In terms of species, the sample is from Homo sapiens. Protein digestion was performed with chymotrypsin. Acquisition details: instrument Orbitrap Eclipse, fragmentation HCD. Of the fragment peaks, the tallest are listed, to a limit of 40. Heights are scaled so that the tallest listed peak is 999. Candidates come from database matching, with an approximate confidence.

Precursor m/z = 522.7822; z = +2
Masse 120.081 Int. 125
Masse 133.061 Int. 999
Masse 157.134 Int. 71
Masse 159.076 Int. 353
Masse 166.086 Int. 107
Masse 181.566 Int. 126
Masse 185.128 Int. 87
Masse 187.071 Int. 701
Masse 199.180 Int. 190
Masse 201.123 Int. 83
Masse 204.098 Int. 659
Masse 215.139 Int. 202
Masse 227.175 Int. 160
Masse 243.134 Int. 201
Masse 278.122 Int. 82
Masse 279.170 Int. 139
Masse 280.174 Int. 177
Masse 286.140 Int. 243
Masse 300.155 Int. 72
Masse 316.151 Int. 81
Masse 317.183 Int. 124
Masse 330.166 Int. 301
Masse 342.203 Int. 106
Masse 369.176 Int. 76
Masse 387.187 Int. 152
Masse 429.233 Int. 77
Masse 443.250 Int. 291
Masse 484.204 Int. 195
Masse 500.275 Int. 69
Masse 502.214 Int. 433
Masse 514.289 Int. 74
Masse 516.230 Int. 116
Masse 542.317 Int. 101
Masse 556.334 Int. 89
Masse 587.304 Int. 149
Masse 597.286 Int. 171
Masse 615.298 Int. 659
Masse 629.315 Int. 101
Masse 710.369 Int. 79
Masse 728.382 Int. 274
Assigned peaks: 133.061 = y1; 157.134 = int(IA-CO); 159.076 = a2; 185.128 = int(IA); 187.071 = b2; 199.180 = int(II-CO); 201.123 = int(VT); 204.098 = y2; 227.175 = int(II); 286.140 = b3; 300.155 = y3-NH3; 316.151 = int(VTD); 317.183 = y3; 330.166 = int(TDI); 342.203 = int(DII); 369.176 = b4-H2O; 387.187 = b4; 429.233 = int(VTDI); 443.250 = int(TDII); 484.204 = b5-H2O; 502.214 = b5; 587.304 = a6; 597.286 = b6-H2O; 615.298 = b6; 710.369 = b7-H2O; 728.382 = b7
Interpretation: DAVTDIIIAN (99%)
Modified residues: none | Formula: C45H77N11O17 | Theoretical neutral mass: 1043.5499 Da | Share of listed intensity explained: 80% | Protein: Guanine nucleotide-binding protein G(o) subunit alpha (GNAO1, P09471) | Organism: Homo sapiens | Stretches of unproven order: D1-A2